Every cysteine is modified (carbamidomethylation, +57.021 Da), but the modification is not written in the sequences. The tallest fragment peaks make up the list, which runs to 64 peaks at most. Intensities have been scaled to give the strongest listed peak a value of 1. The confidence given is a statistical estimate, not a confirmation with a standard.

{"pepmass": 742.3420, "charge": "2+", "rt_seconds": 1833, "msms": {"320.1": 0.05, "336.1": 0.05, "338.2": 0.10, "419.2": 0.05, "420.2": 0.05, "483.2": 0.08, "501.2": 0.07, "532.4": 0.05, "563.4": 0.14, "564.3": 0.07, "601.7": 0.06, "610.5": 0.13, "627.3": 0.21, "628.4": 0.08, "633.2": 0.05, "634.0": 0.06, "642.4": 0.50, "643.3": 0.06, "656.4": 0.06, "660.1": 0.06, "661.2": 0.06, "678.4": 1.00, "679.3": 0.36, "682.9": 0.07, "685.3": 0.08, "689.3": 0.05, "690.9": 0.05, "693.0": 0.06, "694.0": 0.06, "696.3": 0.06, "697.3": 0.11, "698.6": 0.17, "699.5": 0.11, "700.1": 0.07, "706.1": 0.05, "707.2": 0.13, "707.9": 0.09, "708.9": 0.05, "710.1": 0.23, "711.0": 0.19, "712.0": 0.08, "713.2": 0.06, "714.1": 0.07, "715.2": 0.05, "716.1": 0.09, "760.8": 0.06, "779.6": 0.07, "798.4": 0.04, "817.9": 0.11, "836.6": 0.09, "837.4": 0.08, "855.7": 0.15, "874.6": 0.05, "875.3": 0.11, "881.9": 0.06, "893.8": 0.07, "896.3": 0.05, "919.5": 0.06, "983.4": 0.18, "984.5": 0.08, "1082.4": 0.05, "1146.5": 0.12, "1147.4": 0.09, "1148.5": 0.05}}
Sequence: SLHYSTM[Oxidation]EVDASK [0.99]
PTMs: oxidation on M7; Chemical formula: C62H98N16O24S; Monoisotopic mass: 1482.6661 Da; Explained intensity: 19%; Bonds covered: 6 of 12; Source protein: Uncharacterized protein (TCDM_10537, V5D2Y5); Position in protein: 250-262; Species: Trypanosoma cruzi; Measured neutral mass: 1482.669 Da
Annotation: y8+ 896.3 | y9+ +S 983.4 | y10+ +Y 1146.5 | y11++ +H 642.4 | b3+ +SLH 338.2 | b6+ +YST 689.3 | b7+ +M[Oxidation] 836.6 | b3-H2O+ 320.1 | y9+ isotope 984.5 | y10+ isotope 1147.4

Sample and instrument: Sample species: Trypanosoma cruzi Dm28c. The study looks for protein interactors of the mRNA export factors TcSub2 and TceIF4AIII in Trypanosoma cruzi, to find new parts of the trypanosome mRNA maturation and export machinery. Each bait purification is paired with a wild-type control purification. The sample: strain: Dm28c; genotype: wild type. The proteins underwent trypsin digestion. Spectra were acquired on LTQ Orbitrap XL ETD. Low-resolution MS/MS; allow 0.5 m/z on fragment masses.